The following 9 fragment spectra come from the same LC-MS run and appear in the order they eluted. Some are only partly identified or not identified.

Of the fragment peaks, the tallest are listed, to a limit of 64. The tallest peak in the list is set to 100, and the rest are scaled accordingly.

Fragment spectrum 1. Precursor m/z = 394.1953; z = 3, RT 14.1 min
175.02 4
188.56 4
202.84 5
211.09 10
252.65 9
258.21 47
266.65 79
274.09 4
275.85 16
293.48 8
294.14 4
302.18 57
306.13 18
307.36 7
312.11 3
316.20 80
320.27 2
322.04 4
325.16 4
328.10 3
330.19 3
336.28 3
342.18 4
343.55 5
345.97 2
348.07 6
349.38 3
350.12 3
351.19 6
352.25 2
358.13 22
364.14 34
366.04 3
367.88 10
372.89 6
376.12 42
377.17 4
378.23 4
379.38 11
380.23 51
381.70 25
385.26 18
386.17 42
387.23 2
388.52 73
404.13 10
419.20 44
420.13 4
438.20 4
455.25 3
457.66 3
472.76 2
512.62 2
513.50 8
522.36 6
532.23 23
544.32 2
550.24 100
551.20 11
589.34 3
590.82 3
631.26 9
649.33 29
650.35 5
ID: not identified

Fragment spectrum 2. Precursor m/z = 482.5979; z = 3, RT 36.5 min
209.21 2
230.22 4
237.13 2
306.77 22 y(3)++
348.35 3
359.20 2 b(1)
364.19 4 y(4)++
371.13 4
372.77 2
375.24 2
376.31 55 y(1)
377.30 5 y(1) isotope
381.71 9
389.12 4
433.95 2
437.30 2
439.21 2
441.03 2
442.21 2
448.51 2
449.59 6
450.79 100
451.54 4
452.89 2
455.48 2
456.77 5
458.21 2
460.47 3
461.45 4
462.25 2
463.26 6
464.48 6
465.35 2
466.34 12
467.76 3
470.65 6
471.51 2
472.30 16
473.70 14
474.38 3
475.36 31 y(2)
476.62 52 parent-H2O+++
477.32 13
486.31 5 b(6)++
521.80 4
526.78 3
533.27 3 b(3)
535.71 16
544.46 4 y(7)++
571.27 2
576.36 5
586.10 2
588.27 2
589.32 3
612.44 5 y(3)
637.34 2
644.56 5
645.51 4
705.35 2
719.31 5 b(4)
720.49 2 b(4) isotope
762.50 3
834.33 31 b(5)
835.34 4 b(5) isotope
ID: (+229.16)-ESSWDHVK(+229.16)
Estimated probability: 80%
Other contenders: other (confidence 20%)

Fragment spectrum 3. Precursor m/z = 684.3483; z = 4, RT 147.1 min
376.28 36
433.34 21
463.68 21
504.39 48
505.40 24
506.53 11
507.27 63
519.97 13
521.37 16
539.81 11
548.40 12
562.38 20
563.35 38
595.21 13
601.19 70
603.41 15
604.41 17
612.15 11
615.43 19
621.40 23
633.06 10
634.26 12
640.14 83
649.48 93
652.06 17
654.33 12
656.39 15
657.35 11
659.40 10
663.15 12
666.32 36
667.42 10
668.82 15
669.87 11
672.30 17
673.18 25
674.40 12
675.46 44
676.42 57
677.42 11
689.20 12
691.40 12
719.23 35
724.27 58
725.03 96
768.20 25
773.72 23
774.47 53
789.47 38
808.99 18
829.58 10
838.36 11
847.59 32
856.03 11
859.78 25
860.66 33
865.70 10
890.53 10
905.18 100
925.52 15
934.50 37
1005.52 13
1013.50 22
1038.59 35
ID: no confident match

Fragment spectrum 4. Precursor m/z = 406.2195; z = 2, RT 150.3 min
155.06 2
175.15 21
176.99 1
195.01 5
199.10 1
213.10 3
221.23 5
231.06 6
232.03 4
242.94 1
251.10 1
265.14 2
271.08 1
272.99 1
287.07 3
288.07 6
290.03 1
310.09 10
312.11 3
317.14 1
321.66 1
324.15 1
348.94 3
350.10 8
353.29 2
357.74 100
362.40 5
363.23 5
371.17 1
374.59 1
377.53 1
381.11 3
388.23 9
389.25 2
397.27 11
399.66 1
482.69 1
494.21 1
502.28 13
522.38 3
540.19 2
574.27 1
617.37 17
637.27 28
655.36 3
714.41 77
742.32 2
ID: unknown

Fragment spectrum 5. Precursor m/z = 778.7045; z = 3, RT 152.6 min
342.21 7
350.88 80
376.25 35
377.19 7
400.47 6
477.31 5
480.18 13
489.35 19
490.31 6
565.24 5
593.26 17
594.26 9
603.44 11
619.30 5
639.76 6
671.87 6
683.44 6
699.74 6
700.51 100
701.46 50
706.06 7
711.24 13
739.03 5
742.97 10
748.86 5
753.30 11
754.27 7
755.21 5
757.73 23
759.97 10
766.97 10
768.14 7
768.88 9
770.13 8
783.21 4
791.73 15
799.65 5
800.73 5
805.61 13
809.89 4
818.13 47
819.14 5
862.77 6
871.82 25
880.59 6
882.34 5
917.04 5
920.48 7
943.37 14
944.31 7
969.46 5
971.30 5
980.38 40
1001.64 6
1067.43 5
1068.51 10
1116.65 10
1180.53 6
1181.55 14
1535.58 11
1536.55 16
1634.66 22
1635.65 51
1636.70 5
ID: none found

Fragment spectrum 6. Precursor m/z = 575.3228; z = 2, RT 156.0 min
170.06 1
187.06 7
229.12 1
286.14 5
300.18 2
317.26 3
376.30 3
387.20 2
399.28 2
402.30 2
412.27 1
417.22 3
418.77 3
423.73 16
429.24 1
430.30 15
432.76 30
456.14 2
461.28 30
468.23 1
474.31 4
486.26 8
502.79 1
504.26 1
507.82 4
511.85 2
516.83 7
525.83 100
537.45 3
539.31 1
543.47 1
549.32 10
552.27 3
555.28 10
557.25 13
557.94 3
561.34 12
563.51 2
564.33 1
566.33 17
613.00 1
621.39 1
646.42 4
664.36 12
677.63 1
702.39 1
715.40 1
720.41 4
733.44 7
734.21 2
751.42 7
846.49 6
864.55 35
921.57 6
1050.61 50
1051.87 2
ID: no reliable match

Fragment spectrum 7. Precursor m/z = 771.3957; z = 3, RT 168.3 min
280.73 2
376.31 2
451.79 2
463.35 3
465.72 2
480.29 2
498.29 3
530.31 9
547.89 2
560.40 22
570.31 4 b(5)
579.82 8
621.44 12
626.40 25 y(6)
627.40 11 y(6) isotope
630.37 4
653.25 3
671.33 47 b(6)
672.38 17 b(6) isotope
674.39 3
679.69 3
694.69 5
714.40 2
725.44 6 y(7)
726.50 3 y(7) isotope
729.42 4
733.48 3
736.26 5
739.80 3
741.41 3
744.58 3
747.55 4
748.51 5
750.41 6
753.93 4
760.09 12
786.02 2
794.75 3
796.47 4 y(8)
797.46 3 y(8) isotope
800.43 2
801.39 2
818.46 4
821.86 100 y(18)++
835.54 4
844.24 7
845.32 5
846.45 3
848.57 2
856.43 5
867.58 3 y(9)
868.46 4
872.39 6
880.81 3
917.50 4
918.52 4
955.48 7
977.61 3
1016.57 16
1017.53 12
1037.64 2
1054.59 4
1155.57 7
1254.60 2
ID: (+42.01)-MEGPLTPPPLQGGGAAAVPEPGAR
Estimated probability: 90%
Molecular formula: C101H162N28O32S
Order not fixed by the main ion series: M1-L5, P7-A15, P19-R24

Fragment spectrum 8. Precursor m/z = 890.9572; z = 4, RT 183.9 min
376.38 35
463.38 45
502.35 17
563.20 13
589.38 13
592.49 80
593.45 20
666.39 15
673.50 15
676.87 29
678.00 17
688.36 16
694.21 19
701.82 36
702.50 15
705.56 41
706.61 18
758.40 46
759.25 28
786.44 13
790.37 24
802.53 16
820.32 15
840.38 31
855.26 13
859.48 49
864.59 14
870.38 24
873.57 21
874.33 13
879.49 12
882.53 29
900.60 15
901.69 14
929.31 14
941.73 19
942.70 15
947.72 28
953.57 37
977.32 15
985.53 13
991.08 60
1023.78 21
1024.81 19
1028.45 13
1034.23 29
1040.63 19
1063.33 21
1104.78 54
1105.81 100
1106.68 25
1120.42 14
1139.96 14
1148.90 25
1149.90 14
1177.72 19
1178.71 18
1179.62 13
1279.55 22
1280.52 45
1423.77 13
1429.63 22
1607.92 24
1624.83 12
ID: no reliable match

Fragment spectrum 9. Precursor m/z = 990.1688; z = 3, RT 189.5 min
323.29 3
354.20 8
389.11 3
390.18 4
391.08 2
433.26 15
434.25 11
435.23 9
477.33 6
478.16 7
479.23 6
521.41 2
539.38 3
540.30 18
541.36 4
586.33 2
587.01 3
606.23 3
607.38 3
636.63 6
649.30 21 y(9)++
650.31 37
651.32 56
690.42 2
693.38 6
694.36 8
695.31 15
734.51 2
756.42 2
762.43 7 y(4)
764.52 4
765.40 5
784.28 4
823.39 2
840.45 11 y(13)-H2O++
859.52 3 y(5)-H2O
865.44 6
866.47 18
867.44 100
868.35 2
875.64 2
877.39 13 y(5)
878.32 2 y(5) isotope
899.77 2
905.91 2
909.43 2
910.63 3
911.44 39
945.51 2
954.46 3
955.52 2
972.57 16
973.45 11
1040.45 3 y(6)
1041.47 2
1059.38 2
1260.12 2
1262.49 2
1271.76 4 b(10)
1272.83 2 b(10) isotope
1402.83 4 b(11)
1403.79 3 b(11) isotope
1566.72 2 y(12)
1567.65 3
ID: (+229.16)-VLEC(+57.02)LASGIVMPDGSGIYDPC(+57.02)EK(+229.16)
Estimated probability: 90%
Molecular formula: C123[13C]8H212N28[15N]2O41S3
Order not fixed by the main ion series: V1-V10, P12-G14, S15-I17, P20-K23

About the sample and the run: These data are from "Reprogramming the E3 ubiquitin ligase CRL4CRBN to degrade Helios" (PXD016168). The sample under study is from Homo sapiens. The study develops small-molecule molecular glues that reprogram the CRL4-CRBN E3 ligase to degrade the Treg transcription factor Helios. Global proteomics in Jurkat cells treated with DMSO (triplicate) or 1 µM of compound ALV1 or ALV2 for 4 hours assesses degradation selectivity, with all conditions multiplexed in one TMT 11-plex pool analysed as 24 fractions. Sample details: run type: fraction series; strain: Jurkat; material: cells; health: T-cell acute lymphoblastic leukemia cell line; time: 4 hours; tmt channels: vehicle (DMSO) x3, ALV1 1 µM, ALV2 1 µM; fraction: 7. Proteins were digested with trypsin. Fragmentation was carried out by CID, with Orbitrap Fusion Lumos as the instrument. The fragment scans are low resolution (about ±0.5 m/z).